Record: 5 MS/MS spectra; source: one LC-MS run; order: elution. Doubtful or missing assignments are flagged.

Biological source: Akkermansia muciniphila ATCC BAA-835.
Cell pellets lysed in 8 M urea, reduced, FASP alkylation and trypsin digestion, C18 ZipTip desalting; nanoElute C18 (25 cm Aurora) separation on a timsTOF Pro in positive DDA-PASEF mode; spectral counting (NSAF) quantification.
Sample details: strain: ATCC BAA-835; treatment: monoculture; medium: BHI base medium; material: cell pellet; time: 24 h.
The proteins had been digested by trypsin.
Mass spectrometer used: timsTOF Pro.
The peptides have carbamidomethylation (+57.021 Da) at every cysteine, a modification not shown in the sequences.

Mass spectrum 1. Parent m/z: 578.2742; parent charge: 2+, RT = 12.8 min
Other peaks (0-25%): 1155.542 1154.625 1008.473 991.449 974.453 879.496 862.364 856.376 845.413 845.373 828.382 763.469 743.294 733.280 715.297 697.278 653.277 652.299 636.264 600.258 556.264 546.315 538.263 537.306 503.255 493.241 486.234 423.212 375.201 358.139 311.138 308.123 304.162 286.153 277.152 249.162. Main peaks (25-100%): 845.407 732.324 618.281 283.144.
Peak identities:
- int. YL, 277.152
- a2+, 283.144
- y2-H2O+, 286.153
- y2+, 304.162
- b2+, 311.138
- y3+, 375.201
- y7++, 423.212
- y4-NH3+, 486.234
- y4+, 503.255
- b4+, 538.263
- y5+, 618.281
- b5-NH3+, 636.264
- y6-NH3+, 715.297
- y6+, 732.324
- y7-NH3+, 828.382
- y7+, 845.413
- y8-NH3+, 991.449
- y8+, 1008.473
- prec+, 1155.542
Candidates: {"FYLNDQAER": "high"}
Calculated monoisotopic mass: 1154.5356 Da
Error: -1.5 ppm

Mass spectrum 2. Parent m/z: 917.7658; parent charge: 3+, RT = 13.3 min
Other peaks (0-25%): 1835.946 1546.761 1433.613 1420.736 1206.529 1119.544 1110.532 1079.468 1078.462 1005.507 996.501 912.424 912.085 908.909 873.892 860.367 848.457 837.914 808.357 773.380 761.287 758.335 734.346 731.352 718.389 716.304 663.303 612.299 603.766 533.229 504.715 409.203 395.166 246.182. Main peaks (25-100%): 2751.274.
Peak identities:
- b3+, 395.166
- b11++, 603.766
- y6+, 718.389
- b14-H2O++, 758.335
- b7+, 761.287
- y15++, 773.380
- b15-NH3++, 808.357
- b8+, 860.367
- b17++, 873.892
- prec-NH3+++, 912.085
- prec-NH3+++ M+1, 912.424
- y9+, 1005.507
- b10+, 1078.462
- b10+ M+1, 1079.468
- y22++, 1110.532
- y11+, 1119.544
- b11+, 1206.529
- prec+, 2751.274
Candidates: {"HEQHGGDVFAQPETVGGASEGPFNKR": "fairly high"}
Calculated monoisotopic mass: 2750.2797 Da
Error: -1.5 ppm

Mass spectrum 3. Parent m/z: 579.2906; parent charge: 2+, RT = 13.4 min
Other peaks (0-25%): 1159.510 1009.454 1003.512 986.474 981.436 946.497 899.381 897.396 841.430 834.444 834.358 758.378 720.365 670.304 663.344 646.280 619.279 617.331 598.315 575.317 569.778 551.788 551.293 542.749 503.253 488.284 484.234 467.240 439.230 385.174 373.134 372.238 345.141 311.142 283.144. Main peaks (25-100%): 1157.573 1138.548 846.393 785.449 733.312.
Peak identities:
- a4+, 345.141
- b4+, 373.134
- y4+, 488.284
- y5+, 575.317
- b7+, 670.304
- y7+, 785.449
- prec+, 1157.573
Candidates: {"ADGEPLSAEIR": "fairly high"}
Calculated monoisotopic mass: 1156.5724 Da
Error: -5.0 ppm

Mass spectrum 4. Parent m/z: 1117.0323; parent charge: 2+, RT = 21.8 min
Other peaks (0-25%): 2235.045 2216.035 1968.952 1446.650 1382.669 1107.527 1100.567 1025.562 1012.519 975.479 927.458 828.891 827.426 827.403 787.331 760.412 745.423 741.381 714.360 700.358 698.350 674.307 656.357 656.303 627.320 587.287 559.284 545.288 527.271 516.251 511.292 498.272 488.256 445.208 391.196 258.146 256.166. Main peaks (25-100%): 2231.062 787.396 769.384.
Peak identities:
- y3+, 391.196
- b4+, 445.208
- b5+, 516.251
- a6+, 559.284
- b6+, 587.287
- b7-H2O+, 656.303
- b7+, 674.307
- y7+, 745.423
- b8-H2O+, 769.384
- b8+, 787.396
- y9+, 975.479
- b10+, 1012.519
- y13+, 1446.650
Candidates: {"AMLEAASLPQDMDDAGLLM(ox)PK": "fairly high"}
Calculated monoisotopic mass: 2232.0476 Da
Error: +1.1 ppm

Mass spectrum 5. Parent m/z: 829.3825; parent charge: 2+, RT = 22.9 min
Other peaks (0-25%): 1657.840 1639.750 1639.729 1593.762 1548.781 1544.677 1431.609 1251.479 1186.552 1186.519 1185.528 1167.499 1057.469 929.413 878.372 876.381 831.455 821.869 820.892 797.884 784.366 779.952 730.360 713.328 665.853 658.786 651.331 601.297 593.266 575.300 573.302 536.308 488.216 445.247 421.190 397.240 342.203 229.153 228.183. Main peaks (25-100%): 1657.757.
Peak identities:
- b3+, 342.203
- int. LDMQ, 488.216
- y4+, 536.308
- a5+, 573.302
- y9++, 593.266
- b5+, 601.297
- y5+, 651.331
- y10++, 658.786
- y7+, 929.413
- y8+, 1057.469
- y9+, 1185.528
- y11+, 1431.609
- y12+, 1544.677
- prec+, 1657.757
Candidates: {"ILDMQQM(ox)MDEFLK": "medium", "ILDMQQMM(ox)DEFLK": "very low"}
Same sequence; the site is what is uncertain.